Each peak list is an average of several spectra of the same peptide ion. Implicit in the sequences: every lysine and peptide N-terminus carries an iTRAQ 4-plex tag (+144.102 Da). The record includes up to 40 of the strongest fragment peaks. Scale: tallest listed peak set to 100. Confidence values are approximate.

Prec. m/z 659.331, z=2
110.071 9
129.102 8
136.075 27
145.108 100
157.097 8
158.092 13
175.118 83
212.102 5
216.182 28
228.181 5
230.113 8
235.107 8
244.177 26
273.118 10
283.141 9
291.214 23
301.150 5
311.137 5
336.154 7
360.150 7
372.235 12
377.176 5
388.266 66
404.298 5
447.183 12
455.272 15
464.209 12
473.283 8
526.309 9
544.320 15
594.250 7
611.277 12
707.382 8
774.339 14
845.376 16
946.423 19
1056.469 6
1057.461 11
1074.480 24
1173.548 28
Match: VQTAYFSSDR, 0.99
Mods: only the fixed ones; Share of listed intensity explained: 78%
Fragment ions:
175.12  y1
377.18  y3
464.21  y4
611.28  y5
774.34  y6
845.38  y7
946.42  y8
1074.48  y9
244.18  b1
372.24  b2
473.28  b3
544.32  b4
707.38  b5
158.09  y1-NH3
273.12  y2-NH3
360.15  y3-NH3
447.18  y4-NH3
594.25  y5-NH3
1056.47  y9-H2O
1057.46  y9-NH3
455.27  b3-H2O
526.31  b4-H2O
216.18  a1
212.10  int. QT-H2O
230.11  int. QT
235.11  int. AY
283.14  int. YF-CO
301.15  int. QTA
311.14  int. YF
336.15  int. TAY
136.08  imm Y
145.11  tag ion

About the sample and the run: Sample source (organism): Plasmodium falciparum. Frag. method: HCD.